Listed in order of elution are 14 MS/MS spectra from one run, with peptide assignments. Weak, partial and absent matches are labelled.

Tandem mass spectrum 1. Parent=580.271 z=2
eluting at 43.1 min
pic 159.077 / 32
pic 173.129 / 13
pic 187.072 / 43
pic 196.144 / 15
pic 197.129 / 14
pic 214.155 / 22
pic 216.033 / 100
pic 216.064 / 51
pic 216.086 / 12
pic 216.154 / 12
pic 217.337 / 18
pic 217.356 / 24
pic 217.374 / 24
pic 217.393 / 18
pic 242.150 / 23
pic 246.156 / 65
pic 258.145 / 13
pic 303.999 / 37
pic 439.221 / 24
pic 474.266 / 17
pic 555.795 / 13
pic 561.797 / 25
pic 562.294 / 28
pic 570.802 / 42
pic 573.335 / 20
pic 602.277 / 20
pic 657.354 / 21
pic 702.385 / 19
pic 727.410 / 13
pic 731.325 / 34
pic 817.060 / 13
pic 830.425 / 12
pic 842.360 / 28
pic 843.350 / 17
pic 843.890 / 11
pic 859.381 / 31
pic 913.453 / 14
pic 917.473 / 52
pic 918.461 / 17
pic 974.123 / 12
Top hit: DALQEYYEK via the M+1 peak (confidence 99%)
Modified residues: none; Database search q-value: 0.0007
Explained peaks: 439.22 (y(3) +YEK) | 602.28 (y(4) +Y) | 731.33 (y(5) +E) | 859.38 (y(6) +Q) | 187.07 (b(2) +DA) | 258.15 (y(2)-H2O) | 842.36 (y(6)-NH3) | 159.08 (a(2))

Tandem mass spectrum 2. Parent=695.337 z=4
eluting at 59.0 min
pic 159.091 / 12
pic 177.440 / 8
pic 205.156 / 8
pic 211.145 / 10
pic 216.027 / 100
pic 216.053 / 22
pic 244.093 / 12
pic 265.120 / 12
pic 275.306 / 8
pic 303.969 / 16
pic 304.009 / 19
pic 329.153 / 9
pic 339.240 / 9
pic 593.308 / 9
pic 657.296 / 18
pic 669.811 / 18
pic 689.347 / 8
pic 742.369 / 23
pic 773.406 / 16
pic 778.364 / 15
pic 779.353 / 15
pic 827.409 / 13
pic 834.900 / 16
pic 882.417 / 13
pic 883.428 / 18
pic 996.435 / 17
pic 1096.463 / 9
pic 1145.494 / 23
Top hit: SVHLSDENNLNAPIKPFEDPEHM[Oxidation]K via the M+1 peak (confidence 60%)
Explained peaks: 657.30 (y(5)) | 329.15 (y(5)²⁺) | 1145.49 (y(9)) | 742.37 (y(12)²⁺ +PIK) | 834.90 (y(14)²⁺ +NA) | 996.44 (b(9)) | 339.24 (PIK internal)

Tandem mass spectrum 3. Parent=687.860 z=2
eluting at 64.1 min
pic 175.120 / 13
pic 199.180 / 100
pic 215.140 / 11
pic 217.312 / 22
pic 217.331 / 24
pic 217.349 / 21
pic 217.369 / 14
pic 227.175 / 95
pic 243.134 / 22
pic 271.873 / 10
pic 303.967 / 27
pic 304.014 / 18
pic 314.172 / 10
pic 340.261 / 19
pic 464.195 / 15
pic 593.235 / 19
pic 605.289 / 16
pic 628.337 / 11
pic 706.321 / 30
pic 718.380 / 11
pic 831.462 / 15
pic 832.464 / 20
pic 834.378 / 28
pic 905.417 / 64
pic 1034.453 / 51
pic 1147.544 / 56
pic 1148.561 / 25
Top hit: ILLEAQLEC[Carbamidomethyl]ER via the M+1 peak (confidence 99%)
Modified residues: carbamidomethylation on C9; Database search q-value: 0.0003
Explained peaks: 175.12 (y(1) +R) | 464.20 (y(3) +C[Carbamidomethyl]E) | 593.24 (y(4) +E) | 706.32 (y(5) +L) | 834.38 (y(6) +Q) | 905.42 (y(7) +A) | 1034.45 (y(8) +E) | 1147.54 (y(9) +L) | 227.18 (b(2) +IL) | 340.26 (b(3) +L) | 199.18 (a(2)) | 215.14 (LE-CO internal) | 243.13 (LE internal) | 314.17 (LEA internal)

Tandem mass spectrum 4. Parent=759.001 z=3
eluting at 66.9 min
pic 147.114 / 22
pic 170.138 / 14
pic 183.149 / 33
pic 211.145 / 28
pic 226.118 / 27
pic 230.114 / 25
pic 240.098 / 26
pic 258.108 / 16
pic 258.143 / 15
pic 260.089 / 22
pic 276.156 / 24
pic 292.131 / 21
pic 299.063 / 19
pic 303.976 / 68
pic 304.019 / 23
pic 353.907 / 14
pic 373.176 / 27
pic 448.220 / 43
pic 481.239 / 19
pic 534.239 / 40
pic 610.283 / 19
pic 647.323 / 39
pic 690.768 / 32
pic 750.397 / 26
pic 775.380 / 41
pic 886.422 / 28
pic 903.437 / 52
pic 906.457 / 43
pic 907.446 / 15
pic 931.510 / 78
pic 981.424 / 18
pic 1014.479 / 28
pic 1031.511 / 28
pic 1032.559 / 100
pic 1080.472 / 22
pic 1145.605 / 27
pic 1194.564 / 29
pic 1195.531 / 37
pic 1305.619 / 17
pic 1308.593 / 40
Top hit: GMTQEEFEQYQQQLEEEK via the M+1 peak (confidence 90%)
Modified residues: none; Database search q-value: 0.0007
Explained peaks: 147.11 (y(1) +K) | 276.16 (y(2) +E) | 534.24 (y(4) +EE) | 647.32 (y(5) +L) | 775.38 (y(6) +Q) | 903.44 (y(7) +Q) | 1031.51 (y(8) +Q) | 1194.56 (y(9) +Y) | 258.14 (y(2)-H2O) | 886.42 (y(7)-NH3) | 1014.48 (y(8)-NH3)

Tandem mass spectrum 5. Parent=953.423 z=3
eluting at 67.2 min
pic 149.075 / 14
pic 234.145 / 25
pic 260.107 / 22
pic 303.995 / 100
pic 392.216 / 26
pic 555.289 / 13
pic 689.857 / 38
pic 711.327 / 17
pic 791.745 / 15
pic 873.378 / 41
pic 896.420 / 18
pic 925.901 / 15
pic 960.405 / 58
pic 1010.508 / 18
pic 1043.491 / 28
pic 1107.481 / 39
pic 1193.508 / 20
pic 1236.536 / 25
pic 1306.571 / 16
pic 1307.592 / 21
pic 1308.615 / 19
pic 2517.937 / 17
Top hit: MQEGIDKDEFIENAEFSGNM[Oxidation]YGTSK via the M+2 peak (confidence 90%)
Modified residues: oxidation on M20; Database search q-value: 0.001
Explained peaks: 234.15 (y(2) +SK) | 392.22 (y(4) +GT) | 873.38 (y(8)) | 960.41 (y(9) +S) | 1107.48 (y(10) +F) | 1236.54 (y(11) +E) | 260.11 (b(2) +MQ) | 1193.51 (b(10))

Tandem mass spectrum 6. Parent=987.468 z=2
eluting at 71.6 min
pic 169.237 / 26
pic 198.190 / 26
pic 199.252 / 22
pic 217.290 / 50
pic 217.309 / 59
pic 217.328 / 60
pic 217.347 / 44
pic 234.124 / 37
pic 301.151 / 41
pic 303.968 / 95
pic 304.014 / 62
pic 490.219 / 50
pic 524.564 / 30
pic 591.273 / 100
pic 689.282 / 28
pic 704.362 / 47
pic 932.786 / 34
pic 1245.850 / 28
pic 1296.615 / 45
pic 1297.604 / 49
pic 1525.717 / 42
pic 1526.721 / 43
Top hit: SVNFTQDSNYLLTGGNDK via the M+1 peak (confidence 90%)
Modified residues: none; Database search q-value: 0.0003
Explained peaks: 490.22 (y(5)) | 591.27 (y(6) +T) | 704.36 (y(7) +L) | 1296.62 (y(12)) | 1525.72 (y(14) +TQ) | 301.15 (b(3) +SVN) | 1526.72 (y(14) isotope)

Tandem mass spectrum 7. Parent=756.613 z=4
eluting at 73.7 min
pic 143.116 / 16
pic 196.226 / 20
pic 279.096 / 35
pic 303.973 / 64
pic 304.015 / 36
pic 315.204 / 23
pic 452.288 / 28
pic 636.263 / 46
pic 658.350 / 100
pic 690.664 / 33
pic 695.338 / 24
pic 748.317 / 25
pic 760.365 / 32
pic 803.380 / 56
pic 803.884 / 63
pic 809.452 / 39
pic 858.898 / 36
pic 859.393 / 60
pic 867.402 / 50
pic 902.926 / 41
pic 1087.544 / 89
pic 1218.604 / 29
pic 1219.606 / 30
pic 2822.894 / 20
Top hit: IPLQPPYYDMAQSESTAFTDKPNSGHK via the M+1 peak (confidence 90%)
Modified residues: none; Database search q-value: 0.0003
Explained peaks: 695.34 (y(13)²⁺) | 803.38 (y(15)²⁺ +SE) | 867.40 (y(16)²⁺ +Q) | 902.93 (y(17)²⁺ +A) | 452.29 (b(4)) | 809.45 (b(7) +PPY) | 1087.54 (b(9) +YD) | 1218.60 (b(10) +M) | 858.90 (y(16)-NH3²⁺) | 636.26 (PPYYD internal) | 803.88 (y(15)²⁺ isotope) | 859.39 (y(16)-NH3²⁺ isotope) | 1219.61 (b(10) isotope)

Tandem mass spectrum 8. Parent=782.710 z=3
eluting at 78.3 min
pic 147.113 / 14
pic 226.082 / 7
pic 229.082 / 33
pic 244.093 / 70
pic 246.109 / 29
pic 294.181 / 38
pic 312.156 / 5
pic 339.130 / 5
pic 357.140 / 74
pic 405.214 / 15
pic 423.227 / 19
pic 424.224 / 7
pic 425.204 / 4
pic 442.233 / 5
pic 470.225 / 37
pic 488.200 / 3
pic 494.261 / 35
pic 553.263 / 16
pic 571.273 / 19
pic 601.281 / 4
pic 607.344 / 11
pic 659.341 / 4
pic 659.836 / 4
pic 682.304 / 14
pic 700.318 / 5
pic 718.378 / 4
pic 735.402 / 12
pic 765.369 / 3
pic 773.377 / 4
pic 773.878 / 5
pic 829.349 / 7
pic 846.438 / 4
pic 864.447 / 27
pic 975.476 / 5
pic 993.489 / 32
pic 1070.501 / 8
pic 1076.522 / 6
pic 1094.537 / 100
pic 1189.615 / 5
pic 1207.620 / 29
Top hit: unknown

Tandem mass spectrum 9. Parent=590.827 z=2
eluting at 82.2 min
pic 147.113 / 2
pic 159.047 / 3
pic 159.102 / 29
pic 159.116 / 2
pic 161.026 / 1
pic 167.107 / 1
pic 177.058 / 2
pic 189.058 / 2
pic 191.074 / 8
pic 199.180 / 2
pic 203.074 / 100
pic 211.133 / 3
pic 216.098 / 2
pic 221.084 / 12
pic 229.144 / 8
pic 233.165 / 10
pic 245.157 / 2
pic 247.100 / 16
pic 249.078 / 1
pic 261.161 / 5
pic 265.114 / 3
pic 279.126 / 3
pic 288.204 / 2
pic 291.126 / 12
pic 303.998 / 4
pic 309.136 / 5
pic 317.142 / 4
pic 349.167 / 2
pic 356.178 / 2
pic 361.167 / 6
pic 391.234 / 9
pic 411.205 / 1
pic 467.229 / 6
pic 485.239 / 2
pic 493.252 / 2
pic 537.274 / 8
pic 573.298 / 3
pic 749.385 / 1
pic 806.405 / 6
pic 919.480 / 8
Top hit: FLIGSDGVPFK via the M+1 peak (confidence 85%)
Modified residues: none; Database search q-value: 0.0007
Explained peaks: 147.11 (y(1) +K) | 391.23 (y(3) +PF) | 749.39 (y(7)) | 806.41 (y(8) +G) | 261.16 (b(2) +FL) | 233.17 (a(2))

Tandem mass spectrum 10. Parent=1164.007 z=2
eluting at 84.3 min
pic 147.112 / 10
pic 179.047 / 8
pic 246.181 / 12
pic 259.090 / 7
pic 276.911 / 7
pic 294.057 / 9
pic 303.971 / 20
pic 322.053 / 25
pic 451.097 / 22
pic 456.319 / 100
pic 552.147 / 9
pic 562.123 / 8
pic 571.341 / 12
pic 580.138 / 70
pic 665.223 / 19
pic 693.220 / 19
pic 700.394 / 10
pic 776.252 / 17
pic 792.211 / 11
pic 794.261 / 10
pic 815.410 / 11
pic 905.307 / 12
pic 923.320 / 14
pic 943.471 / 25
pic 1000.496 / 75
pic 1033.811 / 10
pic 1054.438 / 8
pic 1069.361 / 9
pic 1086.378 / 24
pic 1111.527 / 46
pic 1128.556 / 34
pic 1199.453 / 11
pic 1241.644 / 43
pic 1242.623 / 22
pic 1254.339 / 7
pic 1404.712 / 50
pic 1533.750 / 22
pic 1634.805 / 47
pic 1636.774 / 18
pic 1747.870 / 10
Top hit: C[Carbamidomethyl]C[Carbamidomethyl]EEITEYIQGGADEDPLVK via the M+1 peak (confidence 90%)
Modified residues: carbamidomethylation on C1 and carbamidomethylation on C2; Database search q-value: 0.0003
Explained peaks: 147.11 (y(1) +K) | 246.18 (y(2) +V) | 456.32 (y(4) +PL) | 571.34 (y(5) +D) | 700.39 (y(6) +E) | 815.41 (y(7) +D) | 943.47 (y(9) +GA) | 1000.50 (y(10) +G) | 1128.56 (y(11) +Q) | 1241.64 (y(12) +I) | 1404.71 (y(13) +Y) | 1533.75 (y(14) +E) | 1634.81 (y(15) +T) | 1747.87 (y(16) +I) | 1111.53 (y(11)-NH3)

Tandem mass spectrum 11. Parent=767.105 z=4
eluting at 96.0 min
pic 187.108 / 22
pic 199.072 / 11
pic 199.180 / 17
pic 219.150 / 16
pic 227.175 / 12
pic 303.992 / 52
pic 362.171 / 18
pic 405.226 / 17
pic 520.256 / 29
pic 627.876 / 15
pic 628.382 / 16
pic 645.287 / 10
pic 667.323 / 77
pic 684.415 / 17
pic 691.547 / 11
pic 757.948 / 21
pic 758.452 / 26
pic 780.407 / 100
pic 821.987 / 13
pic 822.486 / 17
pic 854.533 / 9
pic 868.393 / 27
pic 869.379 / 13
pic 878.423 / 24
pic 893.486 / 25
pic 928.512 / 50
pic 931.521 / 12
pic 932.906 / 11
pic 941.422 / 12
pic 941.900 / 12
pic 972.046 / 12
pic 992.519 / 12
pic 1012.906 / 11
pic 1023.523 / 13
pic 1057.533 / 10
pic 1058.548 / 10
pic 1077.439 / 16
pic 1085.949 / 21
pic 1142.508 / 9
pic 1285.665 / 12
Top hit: QTAVDISSHHELSSMEEC[Carbamidomethyl]EIIFDMVR via the M+2 peak (confidence 60%)
Explained peaks: 405.23 (y(3) +MVR) | 520.26 (y(4) +D) | 667.32 (y(5) +F) | 780.41 (y(6) +I) | 893.49 (y(7) +I) | 941.42 (b(17)²⁺) | 1085.95 (b(19)²⁺ +C[Carbamidomethyl]E) | 1142.51 (b(20)²⁺ +I) | 868.39 (b(16)-NH3²⁺) | 932.91 (b(17)-NH3²⁺) | 1012.91 (b(18)-NH3²⁺) | 1077.44 (b(19)-NH3²⁺) | 199.18 (II-CO internal) | 227.18 (II internal)

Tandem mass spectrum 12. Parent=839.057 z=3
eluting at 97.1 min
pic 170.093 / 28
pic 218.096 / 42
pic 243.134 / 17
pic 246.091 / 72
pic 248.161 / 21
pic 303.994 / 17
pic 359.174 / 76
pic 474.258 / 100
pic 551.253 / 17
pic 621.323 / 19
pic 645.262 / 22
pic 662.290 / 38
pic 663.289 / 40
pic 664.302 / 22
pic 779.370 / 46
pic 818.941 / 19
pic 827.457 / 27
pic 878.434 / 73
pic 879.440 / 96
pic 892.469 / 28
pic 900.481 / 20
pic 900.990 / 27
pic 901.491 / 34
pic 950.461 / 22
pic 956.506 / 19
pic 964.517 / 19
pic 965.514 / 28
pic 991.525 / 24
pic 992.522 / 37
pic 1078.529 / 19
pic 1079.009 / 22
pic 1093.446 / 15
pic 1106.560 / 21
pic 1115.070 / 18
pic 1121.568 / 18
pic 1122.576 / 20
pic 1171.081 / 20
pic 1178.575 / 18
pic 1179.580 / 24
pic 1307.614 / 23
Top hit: NMIPFDQM[Oxidation]TIEDLNNTFPETK via the M+1 peak (confidence 90%)
Modified residues: oxidation on M8; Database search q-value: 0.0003
Explained peaks: 248.16 (y(2) +TK) | 474.26 (y(4) +PE) | 621.32 (y(5) +F) | 950.46 (y(8) +NNT) | 1178.58 (y(10) +DL) | 1307.61 (y(11) +E) | 246.09 (b(2) +NM) | 359.17 (b(3) +I) | 218.10 (a(2)) | 1179.58 (y(10) isotope)

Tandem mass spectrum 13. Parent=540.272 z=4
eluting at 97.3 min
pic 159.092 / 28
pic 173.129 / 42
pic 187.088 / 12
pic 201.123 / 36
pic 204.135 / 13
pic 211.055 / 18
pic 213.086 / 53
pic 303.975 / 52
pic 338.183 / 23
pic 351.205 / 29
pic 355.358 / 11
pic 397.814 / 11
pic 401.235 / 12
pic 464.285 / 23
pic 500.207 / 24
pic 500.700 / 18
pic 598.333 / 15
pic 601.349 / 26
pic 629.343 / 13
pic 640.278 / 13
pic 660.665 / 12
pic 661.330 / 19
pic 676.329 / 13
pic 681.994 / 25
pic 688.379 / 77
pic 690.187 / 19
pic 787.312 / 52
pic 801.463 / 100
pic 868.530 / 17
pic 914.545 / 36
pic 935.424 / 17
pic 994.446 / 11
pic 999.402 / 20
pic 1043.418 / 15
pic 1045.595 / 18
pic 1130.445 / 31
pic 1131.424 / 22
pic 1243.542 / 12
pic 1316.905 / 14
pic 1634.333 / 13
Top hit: ISGWTHAM[Oxidation]PDMIISHLFGK via the M+1 peak (confidence 98%)
Modified residues: oxidation on M8; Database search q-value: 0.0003
Explained peaks: 204.14 (y(2) +GK) | 351.21 (y(3) +F) | 464.29 (y(4) +L) | 601.35 (y(5) +H) | 688.38 (y(6) +S) | 801.46 (y(7) +I) | 401.24 (y(7)²⁺) | 914.55 (y(8) +I) | 1045.60 (y(9) +M) | 629.34 (y(11)²⁺ +PD) | 681.99 (y(18)³⁺) | 201.12 (b(2) +IS) | 1243.54 (b(11)) | 173.13 (a(2)) | 213.09 (PD internal) | 338.18 (ISH internal) | 159.09 (immonium W)

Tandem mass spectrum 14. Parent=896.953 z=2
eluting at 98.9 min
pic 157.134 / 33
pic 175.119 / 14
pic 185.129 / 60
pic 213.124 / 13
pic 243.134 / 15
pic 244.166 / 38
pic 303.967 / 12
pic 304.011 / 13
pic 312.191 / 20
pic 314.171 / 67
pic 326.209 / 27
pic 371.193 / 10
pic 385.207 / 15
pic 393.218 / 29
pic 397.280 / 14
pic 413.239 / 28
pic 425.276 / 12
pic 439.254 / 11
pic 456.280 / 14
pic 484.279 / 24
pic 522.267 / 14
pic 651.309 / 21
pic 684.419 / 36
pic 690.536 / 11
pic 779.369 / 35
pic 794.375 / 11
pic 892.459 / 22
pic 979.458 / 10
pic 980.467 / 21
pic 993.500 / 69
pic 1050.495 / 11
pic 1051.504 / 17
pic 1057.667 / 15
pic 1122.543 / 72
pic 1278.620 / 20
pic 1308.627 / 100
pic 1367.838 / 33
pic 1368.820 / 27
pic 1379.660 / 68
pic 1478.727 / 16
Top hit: ALEVAWETLQEEFAR via the M+1 peak (confidence 99%)
Modified residues: none; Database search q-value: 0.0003
Explained peaks: 175.12 (y(1) +R) | 522.27 (y(4) +EFA) | 651.31 (y(5) +E) | 779.37 (y(6) +Q) | 892.46 (y(7) +L) | 993.50 (y(8) +T) | 1122.54 (y(9) +E) | 1308.63 (y(10) +W) | 1379.66 (y(11) +A) | 1478.73 (y(12) +V) | 185.13 (b(2) +AL) | 314.17 (b(3) +E) | 413.24 (b(4) +V) | 484.28 (b(5) +A) | 157.13 (a(2)) | 456.28 (a(5)) | 243.13 (LE internal) | 371.19 (LQE internal)

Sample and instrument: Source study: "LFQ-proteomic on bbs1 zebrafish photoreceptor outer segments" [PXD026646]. The sample was prepared from Danio rerio. Sample details: material: photoreceptor outer segments (retina); genotype: bbs1 knockout; time: adult, 5 months; extract: sucrose gradient enriched outer segments. The enzyme used for digestion was trypsin. Setup: Q Exactive HF, HCD.